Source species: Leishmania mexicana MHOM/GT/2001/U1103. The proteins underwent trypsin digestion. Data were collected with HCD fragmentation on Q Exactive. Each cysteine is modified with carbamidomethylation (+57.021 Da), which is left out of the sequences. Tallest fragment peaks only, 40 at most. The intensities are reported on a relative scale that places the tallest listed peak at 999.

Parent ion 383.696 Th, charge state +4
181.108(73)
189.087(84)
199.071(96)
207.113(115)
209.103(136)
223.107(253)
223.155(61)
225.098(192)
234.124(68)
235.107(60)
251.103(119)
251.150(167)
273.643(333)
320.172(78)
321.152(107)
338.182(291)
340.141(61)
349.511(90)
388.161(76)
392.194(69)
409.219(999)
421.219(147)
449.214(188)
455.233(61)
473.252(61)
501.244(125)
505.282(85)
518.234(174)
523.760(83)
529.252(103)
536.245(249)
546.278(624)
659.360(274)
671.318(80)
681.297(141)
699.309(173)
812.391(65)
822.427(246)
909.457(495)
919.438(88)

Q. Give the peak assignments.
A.
ion	m/z
y(2)	338.182
y(3)	409.219
y(4)	546.278
y(4)++	273.643
y(5)	659.360
y(6)	822.427
y(7)	909.457
y(7)++	455.233
y(8)++	523.760
y(8)+++	349.511
y(2)-H2O	320.172
y(2)-NH3	321.152
y(3)-NH3	392.194
y(4)-NH3	529.252
internal HA-CO	181.108
internal AY-CO	207.113
internal HA	209.103
internal SY-CO	223.107
internal LH-CO	223.155
internal HS	225.098
internal AY	235.107
internal SY	251.103
internal LH	251.150
internal HSY	388.161
internal LHSY	501.244

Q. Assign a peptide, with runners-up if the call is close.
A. GVESLHSYLHAYR
Match confidence: 99%
Lower-ranked matches: none in contention

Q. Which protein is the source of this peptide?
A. Paraflagellar rod protein (LMXM_07_0310, E9AL41), residues 158 to 170.

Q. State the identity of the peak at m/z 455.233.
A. Ion y(7)++ is the peak at m/z 455.233: the last 7 residues (SYLHAYR), charge 2+.

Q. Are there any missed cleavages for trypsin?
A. None present.

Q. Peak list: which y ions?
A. y2, y3, y4, y5, y6, y7 and y8.